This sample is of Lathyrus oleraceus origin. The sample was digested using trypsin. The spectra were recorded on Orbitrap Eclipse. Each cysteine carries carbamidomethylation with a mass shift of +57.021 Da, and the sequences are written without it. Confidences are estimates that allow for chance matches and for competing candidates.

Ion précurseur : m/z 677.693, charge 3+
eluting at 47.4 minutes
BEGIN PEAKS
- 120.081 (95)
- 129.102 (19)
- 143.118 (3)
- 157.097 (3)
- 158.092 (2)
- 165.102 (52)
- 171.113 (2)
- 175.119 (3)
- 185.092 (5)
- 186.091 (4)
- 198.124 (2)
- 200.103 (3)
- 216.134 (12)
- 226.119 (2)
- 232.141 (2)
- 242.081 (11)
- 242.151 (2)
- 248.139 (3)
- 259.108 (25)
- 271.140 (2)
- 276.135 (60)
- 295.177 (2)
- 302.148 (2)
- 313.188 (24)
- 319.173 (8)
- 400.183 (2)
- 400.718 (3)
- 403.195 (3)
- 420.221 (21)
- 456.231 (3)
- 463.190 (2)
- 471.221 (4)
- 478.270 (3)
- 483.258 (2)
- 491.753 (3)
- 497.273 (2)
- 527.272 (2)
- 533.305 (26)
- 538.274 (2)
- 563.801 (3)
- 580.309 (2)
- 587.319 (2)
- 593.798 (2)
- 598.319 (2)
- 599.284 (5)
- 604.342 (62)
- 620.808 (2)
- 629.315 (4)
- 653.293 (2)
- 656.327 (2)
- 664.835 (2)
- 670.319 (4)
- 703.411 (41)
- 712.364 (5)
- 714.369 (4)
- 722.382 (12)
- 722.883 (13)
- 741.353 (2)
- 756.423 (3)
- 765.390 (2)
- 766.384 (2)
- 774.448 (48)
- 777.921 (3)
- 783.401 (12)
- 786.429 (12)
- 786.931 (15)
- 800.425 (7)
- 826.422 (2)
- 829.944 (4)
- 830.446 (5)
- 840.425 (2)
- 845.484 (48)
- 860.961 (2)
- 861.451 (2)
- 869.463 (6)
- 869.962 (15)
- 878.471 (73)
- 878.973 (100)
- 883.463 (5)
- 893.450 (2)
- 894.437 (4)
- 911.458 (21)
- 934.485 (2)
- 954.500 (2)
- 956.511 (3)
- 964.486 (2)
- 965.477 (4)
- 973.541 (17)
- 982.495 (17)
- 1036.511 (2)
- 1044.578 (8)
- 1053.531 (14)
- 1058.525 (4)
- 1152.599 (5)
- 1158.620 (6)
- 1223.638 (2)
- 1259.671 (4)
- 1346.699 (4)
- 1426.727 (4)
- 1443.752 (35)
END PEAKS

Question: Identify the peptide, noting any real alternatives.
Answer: FQPSKPSTNAQAAVALTSGR - 99%

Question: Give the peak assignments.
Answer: 120.08 immonium F, 143.12 int AV-CO, 157.10 int PS-CO, 158.09 y(1)-NH3, 171.11 int AV, 175.12 y(1), 185.09 int PS, 198.12 int QP-CO, 200.10 int AQ, 216.13 int SK, 226.12 int QP, 232.14 y(2), 242.15 int AAV, 248.14 a(2), 259.11 b(2)-NH3, 271.14 int AQA, 276.14 b(2), 295.18 int PSK-H2O, 302.15 y(3)-NH3, 313.19 int PSK, 319.17 y(3), 400.18 int PSTN, 403.20 y(4)-NH3, 420.22 y(4), 471.22 int PSTNA, 478.27 y(10)-H2O²⁺, 497.27 int PSKPS, 533.31 y(5), 587.32 y(6)-NH3, 593.80 b(11)²⁺, 598.32 int PSKPST, 604.34 y(6), 620.81 b(12)-NH3²⁺, 629.32 b(12)²⁺, 656.33 b(13)-NH3²⁺, 664.84 b(13)²⁺, 703.41 y(7), 714.37 b(14)²⁺, 722.38 y(15)²⁺, 722.88 y(15)²⁺ iso1, 774.45 y(8), 777.92 y(16)-NH3²⁺, 786.43 y(16)²⁺, 786.93 y(16)²⁺ iso1, 829.94 y(17)²⁺, 830.45 y(17)²⁺ iso1, 845.48 y(9), 869.46 y(18)-H2O²⁺, 869.96 y(18)-NH3²⁺, 878.47 y(18)²⁺, 878.97 y(18)²⁺ iso1, 956.51 y(10)-NH3, 973.54 y(10), 1044.58 y(11), 1058.53 b(10), 1158.62 y(12), 1259.67 y(13), 1346.70 y(14), 1426.73 y(15)-NH3, 1443.75 y(15)